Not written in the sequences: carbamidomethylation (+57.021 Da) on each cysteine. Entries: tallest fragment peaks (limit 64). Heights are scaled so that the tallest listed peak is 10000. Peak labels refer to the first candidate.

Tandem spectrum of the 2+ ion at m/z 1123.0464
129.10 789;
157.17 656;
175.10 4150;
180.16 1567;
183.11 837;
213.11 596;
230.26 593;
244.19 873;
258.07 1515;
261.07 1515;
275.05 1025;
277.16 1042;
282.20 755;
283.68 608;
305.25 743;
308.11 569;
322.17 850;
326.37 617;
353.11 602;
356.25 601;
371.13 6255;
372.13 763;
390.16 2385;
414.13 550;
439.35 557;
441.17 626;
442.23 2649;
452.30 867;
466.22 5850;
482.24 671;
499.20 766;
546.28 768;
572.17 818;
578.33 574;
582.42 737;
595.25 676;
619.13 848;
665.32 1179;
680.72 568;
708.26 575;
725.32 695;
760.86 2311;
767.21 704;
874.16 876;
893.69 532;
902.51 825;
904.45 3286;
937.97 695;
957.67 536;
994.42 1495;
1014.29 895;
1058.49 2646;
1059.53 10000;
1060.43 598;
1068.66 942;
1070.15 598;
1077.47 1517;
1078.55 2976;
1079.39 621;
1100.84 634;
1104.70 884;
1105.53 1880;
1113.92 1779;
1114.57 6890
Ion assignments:
| m/z | ion |
|---|---|
| 175.10 | y1 +R |
| 322.17 | y2 +F |
| 466.22 | y4 +GS |
| 595.25 | y5 +E |
| 904.45 | y8 +PVL |
| 874.16 | y15^2 |
| 902.51 | y16^2 +G |
| 937.97 | y17^2 +A |
| 994.42 | y18^2 +I |
| 258.07 | b2 +CP |
| 371.13 | b3 +I |
| 442.23 | b4 +A |
| 499.20 | b5 +G |
| 725.32 | b7 +PE |
| 157.17 | y1-H2O |
| 353.11 | b3-H2O |
| 414.13 | a4 |
| 1113.92 | precursor-H2O^2 |
| 372.13 | b3 13C |
What it could be:
1. CPIAGPECAQTRPVLEGSFR, probability 0.50
2. CPLAGPECAQTRPVLEGSFR, probability 0.50
Neutral mass: 2244.078 Da

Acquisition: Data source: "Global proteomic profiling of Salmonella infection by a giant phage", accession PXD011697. Source species: Salmonella phage SPN3US. Sample details: material: cells; medium: M9CA medium with glucose. Enzyme: trypsin. MS/MS acquired on Orbitrap Fusion Lumos. Low-resolution MS/MS; allow 0.5 m/z on fragment masses.